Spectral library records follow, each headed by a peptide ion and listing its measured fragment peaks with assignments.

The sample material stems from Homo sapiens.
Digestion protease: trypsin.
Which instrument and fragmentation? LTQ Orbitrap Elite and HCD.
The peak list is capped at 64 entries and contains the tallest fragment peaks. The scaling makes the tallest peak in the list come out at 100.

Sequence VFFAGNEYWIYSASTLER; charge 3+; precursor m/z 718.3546
1225.618 = 12% y10
1114.489 = 7% b9
1039.542 = 25% y9
1021.572 = 8%
977.417 = 7%
926.460 = 100% y8
911.388 = 15% b8-NH3
765.370 = 8%
763.393 = 82% y7
676.365 = 35% y6
639.338 = 28%
605.324 = 36% y5
518.289 = 11% y4
518.194 = 8%
394.213 = 10% b3
304.114 = 8%
249.158 = 7%
247.143 = 27% b2
244.166 = 7%
233.091 = 10%
223.106 = 8%
219.151 = 32% a2
215.138 = 8% TL internal
187.087 = 10%
175.119 = 15% y1
159.091 = 62% imm. W
147.112 = 7%
136.075 = 82% imm. Y
130.065 = 16%
129.102 = 8%
120.081 = 41% imm. F
Confidence in the match: 0.90